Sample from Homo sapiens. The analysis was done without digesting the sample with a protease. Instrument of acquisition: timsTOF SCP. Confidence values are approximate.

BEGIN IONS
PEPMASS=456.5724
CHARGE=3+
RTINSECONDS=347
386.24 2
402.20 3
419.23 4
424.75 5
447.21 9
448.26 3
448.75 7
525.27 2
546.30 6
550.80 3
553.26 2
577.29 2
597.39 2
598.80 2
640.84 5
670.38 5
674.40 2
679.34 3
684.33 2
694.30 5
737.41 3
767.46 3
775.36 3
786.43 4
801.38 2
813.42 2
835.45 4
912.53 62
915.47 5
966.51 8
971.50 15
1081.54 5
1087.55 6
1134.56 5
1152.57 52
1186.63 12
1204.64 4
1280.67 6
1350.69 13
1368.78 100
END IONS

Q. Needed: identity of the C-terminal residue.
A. It is tyrosine (Y).

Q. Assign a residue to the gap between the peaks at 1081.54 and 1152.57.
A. The interval measures 71.03 and matches alanine (A), residue mass 71.04.

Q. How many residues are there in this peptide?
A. The peptide has 11 residues.

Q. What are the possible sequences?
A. SKADYEKHKVY
Conf.: 99%

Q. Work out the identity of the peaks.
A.
b4	402.20
y4	546.30
y10^2	640.84
y5	674.40
b6	694.30
y6-NH3	786.43
y7	966.51
y8	1081.54
b9	1087.55
y9-H2O	1134.56
y9	1152.57
b10	1186.63
y10	1280.67

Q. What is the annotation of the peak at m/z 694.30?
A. The ion b6 accounts for m/z 694.30: the first 6 residues (SKADYE), charge 1+.

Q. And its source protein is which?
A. Immunoglobulin kappa constant (IGKC, P01834), residues 75 to 85; number of other genes with the same peptide: 1.

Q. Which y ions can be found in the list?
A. y4, y5, y7, y8, y9 and y10.